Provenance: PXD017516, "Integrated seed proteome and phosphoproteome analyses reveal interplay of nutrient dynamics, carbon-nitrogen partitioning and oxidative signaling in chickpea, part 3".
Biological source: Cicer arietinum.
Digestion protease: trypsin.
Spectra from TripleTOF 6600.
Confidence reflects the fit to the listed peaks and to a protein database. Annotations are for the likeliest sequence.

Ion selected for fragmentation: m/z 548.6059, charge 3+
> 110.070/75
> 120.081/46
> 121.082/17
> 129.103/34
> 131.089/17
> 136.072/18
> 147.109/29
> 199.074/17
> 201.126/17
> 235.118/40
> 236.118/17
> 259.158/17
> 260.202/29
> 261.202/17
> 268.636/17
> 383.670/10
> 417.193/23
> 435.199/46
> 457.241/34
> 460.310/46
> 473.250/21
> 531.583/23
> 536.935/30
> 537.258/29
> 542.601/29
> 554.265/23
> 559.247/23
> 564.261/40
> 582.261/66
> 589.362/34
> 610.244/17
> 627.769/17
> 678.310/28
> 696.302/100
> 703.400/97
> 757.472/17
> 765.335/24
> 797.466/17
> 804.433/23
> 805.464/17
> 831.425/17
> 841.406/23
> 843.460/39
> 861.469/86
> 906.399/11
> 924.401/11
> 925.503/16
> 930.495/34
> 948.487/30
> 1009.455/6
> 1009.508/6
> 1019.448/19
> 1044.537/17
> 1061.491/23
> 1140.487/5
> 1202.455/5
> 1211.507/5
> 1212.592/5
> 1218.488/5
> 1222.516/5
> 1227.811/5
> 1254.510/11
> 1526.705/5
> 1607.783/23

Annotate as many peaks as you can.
{"460.310": "y4", "589.362": "y5 +E", "703.400": "y6 +N", "804.433": "y7 +T", "861.469": "y8 +G", "948.487": "y9 +S", "235.118": "b2 +HP", "435.199": "b4 +AE", "582.261": "b5 +F", "696.302": "b6 +N", "129.103": "y1-18", "843.460": "y8-18", "930.495": "y9-18", "1044.537": "y10-18", "417.193": "b4-18", "564.261": "b5-18", "678.310": "b6-18", "765.335": "b7-18", "924.401": "b9-17", "1254.510": "b12-17", "542.601": "prec-18^3", "559.247": "internal-PAEFN", "110.070": "imm. H", "120.081": "imm. F"}

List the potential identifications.
HPAEFNSGTNESILK
Probability correct: 99%